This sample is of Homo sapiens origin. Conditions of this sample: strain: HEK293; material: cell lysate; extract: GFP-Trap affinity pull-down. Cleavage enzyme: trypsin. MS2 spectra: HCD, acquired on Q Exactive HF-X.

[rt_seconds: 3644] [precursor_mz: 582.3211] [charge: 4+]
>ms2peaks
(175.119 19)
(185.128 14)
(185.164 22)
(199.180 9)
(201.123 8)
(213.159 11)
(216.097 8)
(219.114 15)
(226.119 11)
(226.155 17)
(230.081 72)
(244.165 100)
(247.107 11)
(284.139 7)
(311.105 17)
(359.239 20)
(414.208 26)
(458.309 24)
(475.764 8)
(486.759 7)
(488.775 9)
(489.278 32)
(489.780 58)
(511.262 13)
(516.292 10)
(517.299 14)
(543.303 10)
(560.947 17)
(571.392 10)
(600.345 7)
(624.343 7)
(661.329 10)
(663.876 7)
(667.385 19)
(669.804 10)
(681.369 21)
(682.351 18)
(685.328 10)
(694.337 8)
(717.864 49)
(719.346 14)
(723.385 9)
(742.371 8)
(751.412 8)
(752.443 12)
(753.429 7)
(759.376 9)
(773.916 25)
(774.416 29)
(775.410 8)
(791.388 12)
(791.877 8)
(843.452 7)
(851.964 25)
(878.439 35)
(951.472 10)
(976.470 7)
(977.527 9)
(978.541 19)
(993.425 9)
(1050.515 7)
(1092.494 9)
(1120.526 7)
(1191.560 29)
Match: RAGEPLGVTFRVENNDLVIAR
How sure: secure
Modified residues: none
Molecular formula: C101H168N32O31
Mass error: -0.0 ppm
Bond coverage: 9 of 20
Protein: Protein PALS2 (PALS2, Q9NZW5)
Observed mass: 2325.255 Da
Residues whose order the peaks leave open: R1-E4, T9-D16, I19-A20
Fragment matches: y1 (175.119); y3 (359.239); b4 (414.208); y4 (458.309); b5 (511.262); y5 (571.392); b6 (624.343); b7 (681.369); y13++ (773.916); y13++ M+1 (774.416); y15-NH3++ (843.452); y15++ (851.964); b16++ (878.439)